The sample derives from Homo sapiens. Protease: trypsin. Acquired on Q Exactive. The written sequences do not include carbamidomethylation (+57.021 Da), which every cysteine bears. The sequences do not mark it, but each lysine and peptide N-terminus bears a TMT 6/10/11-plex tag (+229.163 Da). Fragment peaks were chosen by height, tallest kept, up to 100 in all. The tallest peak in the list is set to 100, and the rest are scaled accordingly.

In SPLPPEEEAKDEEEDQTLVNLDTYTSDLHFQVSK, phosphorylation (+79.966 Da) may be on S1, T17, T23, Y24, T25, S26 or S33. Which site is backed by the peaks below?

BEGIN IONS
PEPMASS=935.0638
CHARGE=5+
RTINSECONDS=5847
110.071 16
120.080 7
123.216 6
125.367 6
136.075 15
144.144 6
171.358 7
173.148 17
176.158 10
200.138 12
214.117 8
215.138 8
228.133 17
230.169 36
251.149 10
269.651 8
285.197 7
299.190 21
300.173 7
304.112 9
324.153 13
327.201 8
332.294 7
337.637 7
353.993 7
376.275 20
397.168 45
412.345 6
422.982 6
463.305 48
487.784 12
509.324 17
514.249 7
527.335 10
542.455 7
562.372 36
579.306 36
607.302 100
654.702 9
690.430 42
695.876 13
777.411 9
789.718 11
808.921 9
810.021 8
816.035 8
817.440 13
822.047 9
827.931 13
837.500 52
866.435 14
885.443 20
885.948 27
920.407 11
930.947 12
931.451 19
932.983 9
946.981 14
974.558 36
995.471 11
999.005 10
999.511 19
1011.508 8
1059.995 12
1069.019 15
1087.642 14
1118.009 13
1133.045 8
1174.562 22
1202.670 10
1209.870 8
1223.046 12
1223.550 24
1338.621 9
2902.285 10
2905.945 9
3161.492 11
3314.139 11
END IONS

Site: S1. Peptide: S(ph)PLPPEEEAKDEEEDQTLVNLDTYTSDLHFQVSK. For b1 at 397.168, b3 at 607.302 and b11++ at 866.435, S1 gives a match and placement on T17 gives none. S1, not T23, is consistent with b1 at 397.168, b3 at 607.302 and y13++ at 885.443. Take b1 at 397.168, b3 at 607.302 and y13++ at 885.443: this evidence fits S1 and not Y24.

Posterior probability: 99%
Marked peaks: 110.071 (imm. H), 120.080 (imm. F), 136.075 (imm. Y), 200.138 (int NL-CO), 214.117 (int VN), 215.138 (int TL), 228.133 (int NL), 230.169 (intact tag), 251.149 (int LH), 304.112 (int TSD), 324.153 (int PPE), 327.201 (int LVN), 376.275 (y1), 397.168 (b1), 463.305 (y2), 487.784 (y6++), 509.324 (b3-H3PO4), 562.372 (y3), 579.306 (a3), 607.302 (b3), 690.430 (y4), 695.876 (y10++), 777.411 (y11++), 808.921 (b10++), 817.440 (b11-H3PO4++), 827.931 (y12++), 837.500 (y5), 866.435 (b11++), 885.443 (y13++), 885.948 (y13++ isotope), 930.947 (b12++), 931.451 (precursor-H2O^5), 932.983 (y14-H2O++), 974.558 (y6), 995.471 (b13++), 999.005 (y15++), 999.511 (y15++ isotope), 1059.995 (b14++), 1087.642 (y7), 1202.670 (y8), 1223.046 (b17-H2O++), 1223.550 (b17-NH3++)